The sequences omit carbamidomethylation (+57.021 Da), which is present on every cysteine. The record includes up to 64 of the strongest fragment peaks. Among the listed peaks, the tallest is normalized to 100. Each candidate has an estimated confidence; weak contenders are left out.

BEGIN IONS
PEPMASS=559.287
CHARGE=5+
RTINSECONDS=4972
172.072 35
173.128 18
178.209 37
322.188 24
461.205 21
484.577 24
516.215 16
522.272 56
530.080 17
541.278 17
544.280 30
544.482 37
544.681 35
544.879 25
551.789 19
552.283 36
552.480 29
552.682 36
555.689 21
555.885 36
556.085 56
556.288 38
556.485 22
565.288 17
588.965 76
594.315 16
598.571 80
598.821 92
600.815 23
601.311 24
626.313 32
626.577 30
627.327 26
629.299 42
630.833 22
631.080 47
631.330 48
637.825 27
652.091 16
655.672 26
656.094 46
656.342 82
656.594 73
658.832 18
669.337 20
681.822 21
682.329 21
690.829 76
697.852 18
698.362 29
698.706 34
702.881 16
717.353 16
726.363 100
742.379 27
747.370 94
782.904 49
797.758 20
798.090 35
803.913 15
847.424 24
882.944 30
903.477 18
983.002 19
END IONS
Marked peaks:
172.072 → b(2)
322.188 → y(2)
484.577 → y(12)+++
522.272 → y(13)+++
555.689 → prec-H2O^5
555.885 → prec-NH3^5
556.085 → prec-NH3^5 isotope
556.288 → prec-NH3^5 2nd isotope
556.485 → prec-NH3^5 3rd isotope
565.288 → y(14)+++
588.965 → y(15)+++
600.815 → y(9)++
655.672 → y(17)+++
669.337 → y(10)++
697.852 → y(11)++
717.353 → y(12)-H2O++
726.363 → y(12)++
782.904 → y(13)++
797.758 → y(21)+++
798.090 → y(21)+++ isotope
847.424 → y(14)++
882.944 → y(15)++
983.002 → y(17)++
Suggested sequence: GNTEGLQKSLAELGGHLDRHVEEFR
Chance of being right: 99%
Calculated mass: 2791.4002 Da; Matched intensity: 35%; Stretches of unproven order: G1-N2, T3-E4, G5-K8, S9-L10, L17-E23, F24-R25

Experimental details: The sample is from Macaca mulatta. Peptides were produced with trypsin as the protease. Precursors were fragmented using HCD; instrument: Orbitrap Fusion Lumos.